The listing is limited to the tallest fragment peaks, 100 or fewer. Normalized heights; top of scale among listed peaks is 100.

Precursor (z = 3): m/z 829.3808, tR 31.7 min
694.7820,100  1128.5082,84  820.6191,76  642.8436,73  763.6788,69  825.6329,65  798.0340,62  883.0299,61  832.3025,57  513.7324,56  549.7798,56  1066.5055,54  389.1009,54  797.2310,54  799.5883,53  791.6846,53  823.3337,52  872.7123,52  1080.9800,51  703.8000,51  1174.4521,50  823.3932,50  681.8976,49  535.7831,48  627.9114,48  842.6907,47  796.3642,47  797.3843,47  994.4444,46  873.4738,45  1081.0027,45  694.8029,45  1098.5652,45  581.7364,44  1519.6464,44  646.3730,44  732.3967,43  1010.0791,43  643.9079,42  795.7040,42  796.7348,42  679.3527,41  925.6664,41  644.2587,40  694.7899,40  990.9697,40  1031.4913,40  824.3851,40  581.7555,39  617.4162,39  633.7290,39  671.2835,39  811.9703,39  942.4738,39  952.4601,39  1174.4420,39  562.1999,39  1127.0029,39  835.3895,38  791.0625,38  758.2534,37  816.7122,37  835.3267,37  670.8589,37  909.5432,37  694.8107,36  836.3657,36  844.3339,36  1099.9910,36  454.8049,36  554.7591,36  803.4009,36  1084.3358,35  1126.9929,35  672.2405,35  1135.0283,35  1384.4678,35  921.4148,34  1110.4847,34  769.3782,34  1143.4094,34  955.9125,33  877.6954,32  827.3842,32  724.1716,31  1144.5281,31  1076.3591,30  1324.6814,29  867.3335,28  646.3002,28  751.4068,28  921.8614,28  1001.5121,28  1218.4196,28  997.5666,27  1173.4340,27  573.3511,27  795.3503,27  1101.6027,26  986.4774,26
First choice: TPQPC[Carbamidomethyl]SRPAS[Phospho]PEPELLPEADSK, strong, 90%
Modified residues: carbamidomethylation on C5 and phosphorylation on S10
Formula: C102H165N28O40PS
Precursor error: +0.4 ppm
Backbone bonds with an ion: 9 of 21
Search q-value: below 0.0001
Protein match: Kinesin-like protein KIF1A (KIF1A, Q12756)
Protein positions: 1523-1544
Organism: Homo sapiens
Peak identities: y(10)++ 549.7798; b(10)++ 581.7364; y(6) 646.3002; b(6) 671.2835; b(12)++ 694.7899; y(21)+++ 795.7040; p-H3PO4+++ 796.7348; p-H2O+++ 823.3932; b(7) 827.3842; y(9) 1001.5121; y(19)-H3PO4++ 1031.4913; y(10) 1098.5652; b(20)++ 1127.0029; y(20)++ 1144.5281; y(12) 1324.6814

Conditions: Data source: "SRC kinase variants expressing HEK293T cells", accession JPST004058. Species of origin: Homo sapiens. Conditions of this sample: strain: HEK293T; material: cell lysate; extract: TiO2 phosphopeptide enrichment; genotype: GFP only (control). The proteins underwent trypsin digestion.